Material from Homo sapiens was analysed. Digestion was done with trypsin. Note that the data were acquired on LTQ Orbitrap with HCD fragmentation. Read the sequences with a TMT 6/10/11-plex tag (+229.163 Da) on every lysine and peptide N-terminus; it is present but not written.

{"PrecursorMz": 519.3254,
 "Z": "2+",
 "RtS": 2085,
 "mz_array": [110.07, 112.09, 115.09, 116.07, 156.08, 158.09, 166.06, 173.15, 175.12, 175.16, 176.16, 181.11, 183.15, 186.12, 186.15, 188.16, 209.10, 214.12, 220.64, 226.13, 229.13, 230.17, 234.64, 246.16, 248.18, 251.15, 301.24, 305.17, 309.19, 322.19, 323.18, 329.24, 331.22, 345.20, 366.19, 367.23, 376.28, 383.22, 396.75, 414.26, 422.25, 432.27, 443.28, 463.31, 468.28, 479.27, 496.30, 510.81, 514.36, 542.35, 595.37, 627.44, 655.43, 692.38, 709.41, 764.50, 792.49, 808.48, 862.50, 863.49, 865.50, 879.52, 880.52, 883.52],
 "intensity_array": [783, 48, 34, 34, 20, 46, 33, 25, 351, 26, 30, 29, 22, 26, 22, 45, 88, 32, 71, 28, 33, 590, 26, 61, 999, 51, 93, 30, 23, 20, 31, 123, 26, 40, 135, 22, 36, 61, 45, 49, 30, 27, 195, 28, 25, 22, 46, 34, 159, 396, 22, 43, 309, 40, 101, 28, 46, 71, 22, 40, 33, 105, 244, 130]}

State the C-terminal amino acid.
That is arginine (R).

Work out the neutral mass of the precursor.
Subtract 1.00728 from the m/z and multiply the result by 2: 1036.636 Da.

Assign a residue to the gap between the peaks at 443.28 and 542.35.
A gap of 99.07 fits valine (V), residue mass 99.07.

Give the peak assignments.
175.12,y1 +R
246.16,y2 +A
383.22,y3 +H
496.30,y4 +I
595.37,y5 +V
709.41,y6 +N
329.24,b1 +V
443.28,b2 +N
542.35,b3 +V
655.43,b4 +I
792.49,b5 +H
396.75,b5 2+
432.27,b6 2+ +A
158.09,y1-NH3
229.13,y2-NH3
366.19,y3-NH3
479.27,y4-NH3
692.38,y6-NH3
301.24,a1
514.36,a3
627.44,a4
764.50,a5
510.81,precursor-NH3 2+
181.11,int. HA-CO
186.12,int. NV-CO
209.10,int. HA
214.12,int. NV
251.15,int. IH
322.19,int. IHA
110.07,H immonium
112.09,R-NH3 immonium
230.17,whole tag

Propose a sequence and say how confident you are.
VNVIHAR (99%)

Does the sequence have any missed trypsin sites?
No.

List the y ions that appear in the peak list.
y1, y2, y3, y4, y5 and y6.